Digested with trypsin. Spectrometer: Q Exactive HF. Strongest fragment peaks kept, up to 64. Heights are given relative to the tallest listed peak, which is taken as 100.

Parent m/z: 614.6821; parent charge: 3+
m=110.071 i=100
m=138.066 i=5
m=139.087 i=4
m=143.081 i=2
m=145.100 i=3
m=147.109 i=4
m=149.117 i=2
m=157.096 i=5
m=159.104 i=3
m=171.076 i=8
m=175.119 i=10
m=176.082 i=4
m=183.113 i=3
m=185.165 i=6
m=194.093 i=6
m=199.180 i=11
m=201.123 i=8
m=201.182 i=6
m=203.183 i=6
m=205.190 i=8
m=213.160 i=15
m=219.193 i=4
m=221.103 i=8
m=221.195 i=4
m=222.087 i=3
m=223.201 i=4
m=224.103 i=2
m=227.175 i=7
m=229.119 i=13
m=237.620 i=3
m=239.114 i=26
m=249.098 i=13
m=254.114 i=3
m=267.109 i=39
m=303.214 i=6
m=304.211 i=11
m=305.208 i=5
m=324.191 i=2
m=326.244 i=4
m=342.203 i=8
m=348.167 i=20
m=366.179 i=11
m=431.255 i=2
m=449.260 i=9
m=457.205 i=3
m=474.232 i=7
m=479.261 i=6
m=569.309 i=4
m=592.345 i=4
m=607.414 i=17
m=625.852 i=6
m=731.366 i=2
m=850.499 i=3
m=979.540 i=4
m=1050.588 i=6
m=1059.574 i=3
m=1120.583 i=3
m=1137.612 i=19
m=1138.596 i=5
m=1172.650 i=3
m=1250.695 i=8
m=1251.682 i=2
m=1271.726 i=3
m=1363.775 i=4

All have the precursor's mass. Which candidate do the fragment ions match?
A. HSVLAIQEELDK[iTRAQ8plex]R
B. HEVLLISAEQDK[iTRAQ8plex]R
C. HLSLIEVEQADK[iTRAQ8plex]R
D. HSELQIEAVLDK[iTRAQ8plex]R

B - HEVLLISAEQDK[iTRAQ8plex]R. The number of matched b and y ions is 4 for A, 16 for B, 5 for C and 4 for D.

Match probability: 99%
Peak labels:
- 110.071: imm(H)
- 175.119: y1+
- 183.113: int IS-H2O
- 185.165: int VL-CO
- 199.180: int LL-CO
- 201.123: int IS
- 213.160: int VL
- 227.175: int LL
- 229.119: int EV
- 239.114: a2+
- 249.098: b2-H2O+
- 267.109: b2+
- 304.211: y2++
- 324.191: int EVL-H2O
- 326.244: int VLL
- 342.203: int EVL
- 348.167: b3-H2O+
- 366.179: b3+
- 479.261: b4+
- 569.309: y7++
- 592.345: b5+
- 607.414: y2+
- 625.852: y8++
- 850.499: y4+
- 979.540: y5+
- 1050.588: y6+
- 1120.583: b10+
- 1137.612: y7+
- 1250.695: y8+
- 1363.775: y9+